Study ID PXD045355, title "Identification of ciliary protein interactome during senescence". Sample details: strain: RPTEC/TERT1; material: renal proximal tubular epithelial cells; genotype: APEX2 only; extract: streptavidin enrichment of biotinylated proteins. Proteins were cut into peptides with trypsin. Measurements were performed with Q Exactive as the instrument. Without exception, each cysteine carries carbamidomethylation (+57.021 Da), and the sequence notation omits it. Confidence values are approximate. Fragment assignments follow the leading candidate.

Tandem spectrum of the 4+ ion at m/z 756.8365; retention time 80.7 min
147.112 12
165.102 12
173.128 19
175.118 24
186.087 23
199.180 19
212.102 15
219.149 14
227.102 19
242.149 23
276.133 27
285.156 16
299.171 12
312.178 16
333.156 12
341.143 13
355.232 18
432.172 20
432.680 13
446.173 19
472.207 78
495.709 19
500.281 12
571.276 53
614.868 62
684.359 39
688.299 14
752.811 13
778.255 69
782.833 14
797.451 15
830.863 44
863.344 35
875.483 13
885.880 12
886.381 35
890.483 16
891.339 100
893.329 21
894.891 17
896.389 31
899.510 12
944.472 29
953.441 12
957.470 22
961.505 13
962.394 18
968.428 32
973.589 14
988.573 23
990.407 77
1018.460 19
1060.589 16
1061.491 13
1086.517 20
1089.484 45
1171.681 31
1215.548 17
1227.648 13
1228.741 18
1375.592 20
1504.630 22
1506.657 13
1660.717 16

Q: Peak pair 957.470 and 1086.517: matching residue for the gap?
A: A residue mass of 129.043, that of glutamate (E), matches the observed gap of 129.047.

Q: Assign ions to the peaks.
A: 175.12 [y1], 312.18 [y2], 472.21 [y3], 571.28 [y4], 684.36 [y5], 797.45 [y6], 957.47 [y7], 1086.52 [y8], 1215.55 [y9], 1375.59 [y10], 688.30 [y10++], 1504.63 [y11], 752.81 [y11++], 1660.72 [y13], 830.86 [y13++], 894.89 [y14++], 968.43 [y15++], 778.26 [b6], 891.34 [b7], 446.17 [b7++], 990.41 [b8], 495.71 [b8++], 1089.48 [b9], 885.88 [y14-H2O++], 886.38 [y14-NH3++], 896.39 [b15-H2O++], 863.34 [a7], 186.09 [internal QG], 276.13 [internal FQ], 285.16 [internal QGV], 333.16 [internal FQG]

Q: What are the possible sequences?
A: CRDCEGIVVFQGVECEECLLVCHR (prob. 99%)

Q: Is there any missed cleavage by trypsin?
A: Missed sites: 1, after R2.

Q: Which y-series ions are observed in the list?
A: y1, y2, y3, y4, y5, y6, y7, y8, y9, y10, y11, y13, y14 and y15.